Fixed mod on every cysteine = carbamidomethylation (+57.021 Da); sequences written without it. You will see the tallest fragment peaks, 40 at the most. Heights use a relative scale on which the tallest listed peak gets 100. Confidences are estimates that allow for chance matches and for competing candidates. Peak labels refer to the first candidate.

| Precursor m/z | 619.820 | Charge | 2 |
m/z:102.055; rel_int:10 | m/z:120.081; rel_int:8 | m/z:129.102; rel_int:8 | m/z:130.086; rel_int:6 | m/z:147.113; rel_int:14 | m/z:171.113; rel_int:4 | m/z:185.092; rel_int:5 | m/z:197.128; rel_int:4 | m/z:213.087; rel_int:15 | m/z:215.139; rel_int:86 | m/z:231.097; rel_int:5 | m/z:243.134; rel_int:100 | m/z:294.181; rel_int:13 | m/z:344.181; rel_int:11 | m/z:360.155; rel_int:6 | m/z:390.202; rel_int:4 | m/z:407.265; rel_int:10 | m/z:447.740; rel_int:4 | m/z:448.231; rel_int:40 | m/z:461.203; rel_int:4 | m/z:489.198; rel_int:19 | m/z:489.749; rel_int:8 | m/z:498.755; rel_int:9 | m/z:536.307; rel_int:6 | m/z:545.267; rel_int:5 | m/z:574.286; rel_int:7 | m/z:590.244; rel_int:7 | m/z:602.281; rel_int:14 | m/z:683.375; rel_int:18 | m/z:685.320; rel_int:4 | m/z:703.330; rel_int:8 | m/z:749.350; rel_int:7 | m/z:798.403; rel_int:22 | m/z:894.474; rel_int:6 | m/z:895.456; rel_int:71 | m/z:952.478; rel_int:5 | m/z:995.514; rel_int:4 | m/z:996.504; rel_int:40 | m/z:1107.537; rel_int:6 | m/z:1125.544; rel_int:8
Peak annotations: 147.113 = y1 | 294.181 = y2 | 407.265 = y3 | 536.307 = y4 | 683.375 = y5 | 798.403 = y6 | 895.456 = y7 | 448.231 = y7(2+) | 996.504 = y8 | 498.755 = y8(2+) | 1125.544 = y9 | 243.134 = b2 | 344.181 = b3 | 703.330 = b6 | 129.102 = y1-H2O | 130.086 = y1-NH3 | 489.749 = y8-H2O(2+) | 1107.537 = y9-H2O | 685.320 = b6-H2O | 215.139 = a2 | 185.092 = PD-CO internal | 213.087 = PD internal | 231.097 = ET internal | 360.155 = PDF internal | 390.202 = FQ(+0.98)L internal | 461.203 = TPDF internal | 489.198 = PDFQ(+0.98) internal | 602.281 = PDFQ(+0.98)L internal | 749.350 = PDFQ(+0.98)LF internal | 102.055 = immonium E | 120.081 = immonium F
Peptide call: LETPDFQ(+0.98)LFK - firm, 99%
Mods: deamidation on Q7; Elemental formula: C59H87N11O18; Protein's organism: Homo sapiens; Order not shown by the fragments: none

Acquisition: Sample: Homo sapiens. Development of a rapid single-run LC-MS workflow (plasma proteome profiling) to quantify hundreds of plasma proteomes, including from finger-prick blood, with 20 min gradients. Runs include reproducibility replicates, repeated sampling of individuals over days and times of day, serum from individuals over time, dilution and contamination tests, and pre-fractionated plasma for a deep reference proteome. Conditions of this sample: extract: depleted plasma, basic reversed-phase peptide fraction; fraction: 3. Fragmented using HCD.